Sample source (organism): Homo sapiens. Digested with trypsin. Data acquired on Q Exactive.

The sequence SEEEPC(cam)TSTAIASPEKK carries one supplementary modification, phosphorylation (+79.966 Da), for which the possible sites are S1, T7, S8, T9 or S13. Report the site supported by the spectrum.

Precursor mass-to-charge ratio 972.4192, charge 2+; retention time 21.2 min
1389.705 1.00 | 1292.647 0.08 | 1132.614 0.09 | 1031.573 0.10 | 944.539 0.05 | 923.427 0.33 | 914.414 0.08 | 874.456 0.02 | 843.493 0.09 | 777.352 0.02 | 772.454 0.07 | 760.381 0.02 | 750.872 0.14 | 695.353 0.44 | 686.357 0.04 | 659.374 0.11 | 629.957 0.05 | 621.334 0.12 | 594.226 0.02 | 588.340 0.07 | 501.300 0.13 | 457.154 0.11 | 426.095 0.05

With the modification at S1, the peptide reads S(ph)EEEPC(cam)TSTAIASPEKK. S1 fits y_13++ at 695.353, y_11 at 1132.614 and y_13 at 1389.705; the alternative, T7, fails to. Putting the modification on S1 matches y_13++ at 695.353, y_10 at 1031.573 and y_13 at 1389.705; putting it on S8 does not. Ion evidence (y_13++ at 695.353, y_10 at 1031.573 and y_13 at 1389.705) fits S1, not T9.

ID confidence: 0.99
Peaks accounted for: 426.10: b_3 | 457.15: b_4-H3PO4 | 501.30: y_4 | 588.34: y_5 | 659.37: y_6 | 686.36: y_13-H2O++ | 695.35: y_13++ | 750.87: y_14-H2O++ | 772.45: y_7 | 843.49: y_8 | 923.43: precursor-H3PO4++ | 944.54: y_9 | 1031.57: y_10 | 1132.61: y_11 | 1292.65: y_12 | 1389.71: y_13